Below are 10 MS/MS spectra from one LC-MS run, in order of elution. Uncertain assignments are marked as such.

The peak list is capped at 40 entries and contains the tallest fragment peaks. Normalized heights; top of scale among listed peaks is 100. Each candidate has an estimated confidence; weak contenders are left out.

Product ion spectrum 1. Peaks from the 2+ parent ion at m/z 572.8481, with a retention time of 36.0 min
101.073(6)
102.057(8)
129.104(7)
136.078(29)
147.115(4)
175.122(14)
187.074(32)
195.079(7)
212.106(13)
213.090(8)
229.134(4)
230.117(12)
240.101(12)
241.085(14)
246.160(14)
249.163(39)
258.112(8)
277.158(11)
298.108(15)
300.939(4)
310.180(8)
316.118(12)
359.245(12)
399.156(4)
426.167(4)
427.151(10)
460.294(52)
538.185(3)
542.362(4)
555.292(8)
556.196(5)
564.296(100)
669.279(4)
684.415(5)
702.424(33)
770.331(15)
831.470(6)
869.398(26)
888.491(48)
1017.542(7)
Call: KPVMLIGTGTK
Confidence in the match: uncertain
Peak identities:
y1+ 147.12

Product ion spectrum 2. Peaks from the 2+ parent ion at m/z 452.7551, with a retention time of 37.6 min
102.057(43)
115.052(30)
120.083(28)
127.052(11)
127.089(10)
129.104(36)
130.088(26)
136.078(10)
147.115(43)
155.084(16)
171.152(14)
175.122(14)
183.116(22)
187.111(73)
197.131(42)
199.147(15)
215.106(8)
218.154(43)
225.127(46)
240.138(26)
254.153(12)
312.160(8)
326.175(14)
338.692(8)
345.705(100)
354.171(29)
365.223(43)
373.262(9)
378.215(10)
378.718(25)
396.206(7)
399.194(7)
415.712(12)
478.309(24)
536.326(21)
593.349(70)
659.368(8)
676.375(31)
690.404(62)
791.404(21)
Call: DVPGYVVR
Confidence in the match: secure
Error: +15.7 ppm | Matched intensity: 36% | Stretches of unproven order: D1-V2
Peak identities:
immonium Y 136.08
y1+ 175.12
a2+ 187.11
b2+ 215.11
int. VPG 254.15
b3+ 312.16
y6++ 345.71
y3+ 373.26
y4+ 536.33
y5+ 593.35
y6+ 690.40

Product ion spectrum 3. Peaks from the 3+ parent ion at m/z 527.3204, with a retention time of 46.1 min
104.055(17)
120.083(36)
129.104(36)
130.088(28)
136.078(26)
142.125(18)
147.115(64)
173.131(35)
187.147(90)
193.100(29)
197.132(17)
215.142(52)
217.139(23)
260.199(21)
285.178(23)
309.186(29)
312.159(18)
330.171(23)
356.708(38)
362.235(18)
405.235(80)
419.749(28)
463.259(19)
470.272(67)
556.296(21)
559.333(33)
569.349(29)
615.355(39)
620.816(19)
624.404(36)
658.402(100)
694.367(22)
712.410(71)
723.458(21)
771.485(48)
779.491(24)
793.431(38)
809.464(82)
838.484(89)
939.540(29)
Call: KPFSVVIPPPNVTGK
Confidence in the match: probable
Error: +16.4 ppm | Matched intensity: 43% | Stretches of unproven order: K1-V5, P10-G14
Peak identities:
immonium F 120.08
y1-H2O+ 129.10
y1-NH3+ 130.09
y1+ 147.12
y7++ 356.71
y8++ 405.24
b5+ 559.33
y6+ 615.36
b6+ 658.40
y7+ 712.41
b7+ 771.49
y8+ 809.46

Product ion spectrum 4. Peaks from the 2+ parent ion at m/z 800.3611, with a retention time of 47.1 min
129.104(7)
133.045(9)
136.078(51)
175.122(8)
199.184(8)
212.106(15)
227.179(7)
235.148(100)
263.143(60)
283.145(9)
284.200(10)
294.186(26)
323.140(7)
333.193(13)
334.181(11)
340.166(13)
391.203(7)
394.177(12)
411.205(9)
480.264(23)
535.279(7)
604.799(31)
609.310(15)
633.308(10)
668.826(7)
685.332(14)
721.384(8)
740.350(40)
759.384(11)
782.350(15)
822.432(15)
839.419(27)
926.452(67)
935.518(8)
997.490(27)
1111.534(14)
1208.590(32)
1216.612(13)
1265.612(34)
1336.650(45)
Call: DMC(cam)EELTSVTGETK
Confidence in the match: probable
Error: +17.0 ppm | Matched intensity: 5% | Stretches of unproven order: D1-E5, S8-V9, T10-K14
Peak identities:
y5+ 535.28
y7+ 721.38
y8+ 822.43
y9+ 935.52

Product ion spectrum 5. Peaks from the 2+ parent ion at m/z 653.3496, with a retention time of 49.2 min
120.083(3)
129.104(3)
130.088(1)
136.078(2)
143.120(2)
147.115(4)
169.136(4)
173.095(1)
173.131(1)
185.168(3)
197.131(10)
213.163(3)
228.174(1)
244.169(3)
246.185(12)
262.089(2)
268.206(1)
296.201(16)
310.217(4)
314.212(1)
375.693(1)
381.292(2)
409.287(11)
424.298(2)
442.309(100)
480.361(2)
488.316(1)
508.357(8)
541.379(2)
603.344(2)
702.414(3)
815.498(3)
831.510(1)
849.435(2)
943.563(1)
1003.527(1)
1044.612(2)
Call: GGM(ox)TQLVDELVK
Confidence in the match: probable
Error: +15.3 ppm | Matched intensity: 16% | Stretches of unproven order: G1-M3, E9-L10
Peak identities:
y1-H2O+ 129.10
y1-NH3+ 130.09
y1+ 147.12
y2-H2O+ 228.17
y2+ 246.19
b3+ 262.09
y4+ 488.32
y5+ 603.34
y6+ 702.41
y7+ 815.50
y8+ 943.56
y9+ 1044.61

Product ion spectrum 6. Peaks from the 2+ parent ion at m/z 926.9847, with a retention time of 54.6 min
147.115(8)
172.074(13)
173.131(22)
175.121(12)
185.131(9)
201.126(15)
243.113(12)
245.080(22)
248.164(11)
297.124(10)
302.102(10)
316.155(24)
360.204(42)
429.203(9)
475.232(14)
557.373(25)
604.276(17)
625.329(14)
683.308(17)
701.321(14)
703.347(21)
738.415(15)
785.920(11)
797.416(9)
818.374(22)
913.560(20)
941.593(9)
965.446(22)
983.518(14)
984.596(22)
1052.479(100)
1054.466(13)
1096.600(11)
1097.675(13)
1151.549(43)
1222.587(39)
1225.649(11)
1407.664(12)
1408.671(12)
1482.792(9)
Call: GNAQSGLELSVIDAYTSK
Confidence in the match: probable
Error: +18.0 ppm | Matched intensity: 12% | Stretches of unproven order: G1-N2, S5-L7, S10-V11, I12-S17
Peak identities:
y1+ 147.12
b2+ 172.07
b3+ 243.11
y7+ 797.42
y9+ 983.52
y10+ 1096.60
y11+ 1225.65
y14+ 1482.79
Probable second peptide in the scan: SLDEGQAVSFDVEDGQR, charge 2, m/z 926.43; its peaks: y1+ 175.12, b2+ 201.13, b3+ 316.16, y3+ 360.20, y4+ 475.23, y5+ 604.28, b7+ 701.32, y6+ 703.35, y7+ 818.37, y8+ 965.45, y9+ 1052.48, y10+ 1151.55, y11+ 1222.59, y13+ 1407.66

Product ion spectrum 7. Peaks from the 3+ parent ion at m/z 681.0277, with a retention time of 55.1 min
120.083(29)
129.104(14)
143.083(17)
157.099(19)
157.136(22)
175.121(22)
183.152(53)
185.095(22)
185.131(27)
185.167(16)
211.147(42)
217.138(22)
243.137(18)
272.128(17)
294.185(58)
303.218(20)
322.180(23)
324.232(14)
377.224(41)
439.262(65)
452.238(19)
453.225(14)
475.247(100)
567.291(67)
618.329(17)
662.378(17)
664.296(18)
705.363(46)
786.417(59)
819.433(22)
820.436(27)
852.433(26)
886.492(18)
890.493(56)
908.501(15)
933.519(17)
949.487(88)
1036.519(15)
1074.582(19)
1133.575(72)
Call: QPLMPILDPSPFSGEEKR
Confidence in the match: secure
Error: +12.9 ppm | Matched intensity: 73% | Stretches of unproven order: Q1-M4, P5-D8, G14-E16
Peak identities:
immonium F 120.08
int. PS-CO 157.10
y1+ 175.12
int. PL-CO 183.15
int. PS 185.10
int. PL 211.15
y2+ 303.22
b3-NH3+ 322.18
int. PIL 324.23
int. PILD 439.26
b4-H2O+ 452.24
b4-NH3+ 453.23
y8++ 475.25
y10++ 567.29
y5+ 618.33
b6-H2O+ 662.38
y6+ 705.36
y14++ 786.42
y7+ 852.43
b8-H2O+ 890.49
b8+ 908.50
y8+ 949.49
y9+ 1036.52
b10-H2O+ 1074.58
y10+ 1133.58

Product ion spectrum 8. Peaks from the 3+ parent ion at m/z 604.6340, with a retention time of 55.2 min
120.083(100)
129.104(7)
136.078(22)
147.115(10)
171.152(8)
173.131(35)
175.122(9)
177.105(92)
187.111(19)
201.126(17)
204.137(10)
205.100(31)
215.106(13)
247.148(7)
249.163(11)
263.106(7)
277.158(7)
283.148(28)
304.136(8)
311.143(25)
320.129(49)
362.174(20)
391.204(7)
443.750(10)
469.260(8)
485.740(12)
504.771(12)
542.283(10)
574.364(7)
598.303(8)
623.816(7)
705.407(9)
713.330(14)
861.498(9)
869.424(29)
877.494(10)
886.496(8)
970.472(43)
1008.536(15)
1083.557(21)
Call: GFDVFYLTGVDEHGQK
Confidence in the match: secure
Error: +15.2 ppm | Matched intensity: 78% | Stretches of unproven order: G1-F2, V4-F5, G9-V10, H13-Q15
Peak identities:
immonium F 120.08
y1-H2O+ 129.10
immonium Y 136.08
y1+ 147.12
a2+ 177.11
int. DV-CO 187.11
b2+ 205.10
int. DV 215.11
int. VF 247.15
int. YL-CO 249.16
int. FD 263.11
int. YL 277.16
int. FY-CO 283.15
int. FY 311.14
b3+ 320.13
int. FDV 362.17
y4+ 469.26
y9++ 485.74
y10++ 542.28
y5+ 598.30
y11++ 623.82
y6+ 713.33
y8+ 869.42
y9+ 970.47
y10+ 1083.56
Probable second peptide in the scan: SIM(ox)GVMSLGIGK, charge 2, m/z 604.83; its peaks: b2+ 201.13, y2+ 204.14, y6+ 574.36, y7+ 705.41, y9+ 861.50, y10+ 1008.54

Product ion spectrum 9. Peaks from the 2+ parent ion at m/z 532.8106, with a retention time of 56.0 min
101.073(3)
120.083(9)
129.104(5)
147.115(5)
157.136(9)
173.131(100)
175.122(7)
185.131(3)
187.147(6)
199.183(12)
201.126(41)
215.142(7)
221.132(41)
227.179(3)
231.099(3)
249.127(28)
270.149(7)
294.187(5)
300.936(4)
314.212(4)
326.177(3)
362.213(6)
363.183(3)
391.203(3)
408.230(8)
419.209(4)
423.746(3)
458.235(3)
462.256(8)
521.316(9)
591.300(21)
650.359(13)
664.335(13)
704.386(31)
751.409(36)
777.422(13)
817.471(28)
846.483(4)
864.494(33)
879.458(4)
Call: SLLTELNFK
Confidence in the match: secure
Error: +14.3 ppm | Matched intensity: 57% | Stretches of unproven order: S1-L2
Peak identities:
immonium F 120.08
y1-H2O+ 129.10
y1+ 147.12
a2+ 173.13
int. LT-CO 187.15
int. LL-CO 199.18
b2+ 201.13
int. LT 215.14
int. LL 227.18
int. TE 231.10
y2+ 294.19
b3+ 314.21
y3-NH3+ 391.20
y3+ 408.23
y7-H2O++ 423.75
int. TELN 458.24
y4+ 521.32
y5+ 650.36
y6+ 751.41
y7-H2O+ 846.48
y7+ 864.49
Probable second peptide in the scan: TFIIEVMGR, charge 2, m/z 533.30; its peaks: y1+ 175.12, b2+ 249.13, b3+ 362.21, y4+ 462.26, y5+ 591.30, y6+ 704.39, y7+ 817.47

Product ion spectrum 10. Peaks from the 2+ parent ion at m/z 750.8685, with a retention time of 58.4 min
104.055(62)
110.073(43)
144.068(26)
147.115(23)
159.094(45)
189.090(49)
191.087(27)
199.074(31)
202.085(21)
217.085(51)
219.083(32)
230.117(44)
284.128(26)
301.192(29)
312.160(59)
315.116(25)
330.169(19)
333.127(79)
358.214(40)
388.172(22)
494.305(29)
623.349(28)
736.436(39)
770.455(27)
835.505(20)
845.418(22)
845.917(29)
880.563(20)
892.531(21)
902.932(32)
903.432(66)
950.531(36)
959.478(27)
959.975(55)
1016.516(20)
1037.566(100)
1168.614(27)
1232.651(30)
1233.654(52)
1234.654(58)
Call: MSNMSDVIEAYIK
Confidence in the match: secure
Error: +14.9 ppm | Matched intensity: 35% | Stretches of unproven order: M1-S2, A10-I12
Peak identities:
immonium M 104.06
y1+ 147.12
a2+ 191.09
b2+ 219.08
b3-H2O+ 315.12
b3+ 333.13
y4+ 494.31
y5+ 623.35
y6+ 736.44
y7+ 835.51
y8+ 950.53
y9+ 1037.57
y10+ 1168.61

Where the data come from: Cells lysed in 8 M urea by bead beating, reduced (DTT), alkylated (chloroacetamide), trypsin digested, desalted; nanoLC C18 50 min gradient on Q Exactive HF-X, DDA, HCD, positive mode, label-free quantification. Experimental condition: material: bacterial cells; medium: meat simulation medium; time: exponential growth phase. Enzyme: trypsin. Mass spectrometer Q Exactive HF-X, fragmentation HCD.